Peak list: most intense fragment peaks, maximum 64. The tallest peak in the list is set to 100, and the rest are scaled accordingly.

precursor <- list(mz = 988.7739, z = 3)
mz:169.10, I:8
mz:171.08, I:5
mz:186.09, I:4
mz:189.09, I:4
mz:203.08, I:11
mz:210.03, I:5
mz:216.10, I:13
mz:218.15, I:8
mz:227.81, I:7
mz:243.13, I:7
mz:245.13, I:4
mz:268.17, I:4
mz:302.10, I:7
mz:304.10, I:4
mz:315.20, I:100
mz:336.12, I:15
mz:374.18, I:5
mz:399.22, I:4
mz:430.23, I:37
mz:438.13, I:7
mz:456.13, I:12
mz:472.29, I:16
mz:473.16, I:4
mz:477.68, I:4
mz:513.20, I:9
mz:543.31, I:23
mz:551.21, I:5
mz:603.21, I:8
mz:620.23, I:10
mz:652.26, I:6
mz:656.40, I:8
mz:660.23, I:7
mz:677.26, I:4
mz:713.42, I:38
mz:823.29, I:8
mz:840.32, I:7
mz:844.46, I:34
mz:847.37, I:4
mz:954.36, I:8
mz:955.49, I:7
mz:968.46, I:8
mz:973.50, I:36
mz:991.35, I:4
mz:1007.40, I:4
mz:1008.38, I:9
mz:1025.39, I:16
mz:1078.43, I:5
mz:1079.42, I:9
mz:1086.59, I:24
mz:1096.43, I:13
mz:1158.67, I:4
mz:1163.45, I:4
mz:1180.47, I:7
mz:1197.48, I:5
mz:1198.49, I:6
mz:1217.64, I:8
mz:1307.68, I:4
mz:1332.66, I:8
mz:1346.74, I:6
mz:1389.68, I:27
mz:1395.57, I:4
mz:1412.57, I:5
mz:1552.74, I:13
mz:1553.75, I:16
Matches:
1. N[Deamidated]GEGNFGYNAATSQYGDMLEMGILDPAK [80%]
Observed mass: 2963.300 Da
Explained peaks:
169.10,int PA
171.08,int TS-H2O
186.09,int NA
189.09,int TS
216.10,int SQ
218.15,y2
243.13,int LE
245.13,int ML
302.10,b3
304.10,int GDM
315.20,y3
336.12,int YGD
374.18,int MLE
399.22,int GILD
430.23,y4
456.13,b5-NH3
473.16,b5
543.31,y5
603.21,b6-NH3
620.23,b6
656.40,y6
660.23,b7-NH3
713.42,y7
823.29,b8-NH3
840.32,b8
844.46,y8
954.36,b9
955.49,y9-H2O
973.50,y9
1008.38,b10-NH3
1025.39,b10
1078.43,b11-H2O
1086.59,y10
1096.43,b11
1197.48,b12
1198.49,b12 isotope
1217.64,y11
1332.66,y12
1389.68,y13
1412.57,b14
1552.74,y14
1553.75,y14 isotope

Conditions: Digestion: trypsin. The data come from Orbitrap Exploris 240.